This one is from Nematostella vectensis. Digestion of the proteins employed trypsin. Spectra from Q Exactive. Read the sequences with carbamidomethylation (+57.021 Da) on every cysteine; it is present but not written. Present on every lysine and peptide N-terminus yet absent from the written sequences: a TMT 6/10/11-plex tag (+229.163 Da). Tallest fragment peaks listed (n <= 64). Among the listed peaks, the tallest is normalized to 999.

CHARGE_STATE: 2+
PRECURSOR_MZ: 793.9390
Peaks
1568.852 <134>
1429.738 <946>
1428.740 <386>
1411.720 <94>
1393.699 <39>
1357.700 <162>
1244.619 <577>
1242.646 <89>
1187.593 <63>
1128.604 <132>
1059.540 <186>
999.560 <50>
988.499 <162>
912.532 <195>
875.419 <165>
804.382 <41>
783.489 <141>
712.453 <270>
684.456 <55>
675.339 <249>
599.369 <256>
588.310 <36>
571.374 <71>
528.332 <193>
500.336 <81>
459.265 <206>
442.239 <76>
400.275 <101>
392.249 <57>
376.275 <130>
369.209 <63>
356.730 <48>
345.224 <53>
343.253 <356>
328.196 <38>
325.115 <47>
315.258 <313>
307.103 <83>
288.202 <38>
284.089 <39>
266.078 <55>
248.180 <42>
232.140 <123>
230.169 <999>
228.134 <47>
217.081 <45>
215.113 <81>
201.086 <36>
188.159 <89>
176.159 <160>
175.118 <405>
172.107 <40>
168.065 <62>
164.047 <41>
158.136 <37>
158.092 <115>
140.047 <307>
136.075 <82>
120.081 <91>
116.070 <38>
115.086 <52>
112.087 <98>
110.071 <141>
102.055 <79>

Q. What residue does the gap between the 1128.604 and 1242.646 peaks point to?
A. Delta = 114.042; match: asparagine (N) (residue mass 114.043).

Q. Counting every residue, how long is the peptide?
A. 13 residues long.

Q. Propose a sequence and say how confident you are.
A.
1) IGQAIAESENLGR (confidence 99%)

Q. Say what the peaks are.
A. 102.06 = immonium E; 112.09 = immonium R-NH3; 158.09 = y1-NH3; 175.12 = y1; 201.09 = AE internal; 215.11 = y2-NH3; 217.08 = ES internal; 228.13 = NL internal; 230.17 = intact tag; 232.14 = y2; 315.26 = a1; 328.20 = y3-NH3; 343.25 = b1; 345.22 = y3; 400.28 = b2; 442.24 = y4-NH3; 459.27 = y4; 500.34 = a3; 528.33 = b3; 571.37 = a4; 588.31 = y5; 599.37 = b4; 675.34 = y6; 684.46 = a5; 712.45 = b5; 783.49 = b6; 804.38 = y7; 875.42 = y8; 912.53 = b7; 988.50 = y9; 999.56 = b8; 1059.54 = y10; 1128.60 = b9; 1187.59 = y11; 1242.65 = b10; 1244.62 = y12

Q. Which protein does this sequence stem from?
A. EGF-like domain-containing protein (NEMVEDRAFT_v1g213913, A7SKZ9), residues 1173 to 1185.

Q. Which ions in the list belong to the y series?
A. y1, y2, y3, y4, y5, y6, y7, y8, y9, y10, y11 and y12.

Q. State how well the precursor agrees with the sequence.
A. By calculation the m/z is 793.9386, which means an error of +0.5 ppm.

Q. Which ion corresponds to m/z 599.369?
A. At m/z 599.369: b4, corresponding to the first 4 residues (IGQA), charge 1+.